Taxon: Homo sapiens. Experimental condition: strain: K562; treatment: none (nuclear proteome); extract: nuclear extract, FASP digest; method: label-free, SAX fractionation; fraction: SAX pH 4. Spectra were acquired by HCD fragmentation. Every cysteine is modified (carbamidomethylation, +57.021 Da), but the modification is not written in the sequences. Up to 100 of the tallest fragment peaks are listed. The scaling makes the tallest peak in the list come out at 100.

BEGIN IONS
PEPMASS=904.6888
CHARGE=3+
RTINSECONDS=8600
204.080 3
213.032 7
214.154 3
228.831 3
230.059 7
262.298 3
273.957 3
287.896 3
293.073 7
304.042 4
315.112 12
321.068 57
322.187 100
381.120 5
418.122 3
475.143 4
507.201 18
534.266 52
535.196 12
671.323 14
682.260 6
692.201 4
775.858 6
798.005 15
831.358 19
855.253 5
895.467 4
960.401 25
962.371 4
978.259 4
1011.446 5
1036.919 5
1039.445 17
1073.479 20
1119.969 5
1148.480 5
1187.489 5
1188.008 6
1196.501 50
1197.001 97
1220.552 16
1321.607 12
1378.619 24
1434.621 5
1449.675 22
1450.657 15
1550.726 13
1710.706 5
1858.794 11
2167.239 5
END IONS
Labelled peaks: 322.187 -> y2 +FR, 534.266 -> y4 +PD, 671.323 -> y5 +H, 831.358 -> y6 +C, 960.401 -> y7 +E, 1073.479 -> y8 +L, 1220.552 -> y9 +F, 1321.607 -> y10 +T, 1378.619 -> y11 +G, 1449.675 -> y12 +A, 1550.726 -> y13 +T, 775.858 -> y13^2, 1039.445 -> y17^2, 1196.501 -> y20^2 +PGC, 798.005 -> y20^3, 321.068 -> b2 +CC, 418.122 -> b3 +P, 475.143 -> b4 +G, 692.201 -> b6 +CG, 855.253 -> b7 +Y, 1187.489 -> y20-H2O^2, 293.073 -> a2, 315.112 -> int CPG, 381.120 -> int CGY, 535.196 -> int PGCGY, 1197.001 -> y20^2+i
Candidate peptides:
#1 CCPGCGYFCTAGTFLECHPDFR - very high
Molecular formula: C115H162N32O35S5
Monoisotopic mass: 2711.0484 Da
Error: -1.4 ppm
Share of listed intensity explained: 82%
From protein: Histone-lysine N-methyltransferase EHMT2 (EHMT2, Q96KQ7)
Location: 493-514
Measured neutral mass: 2711.045 Da
Residues whose order the peaks leave open: F8-C9, P19-D20, F21-R22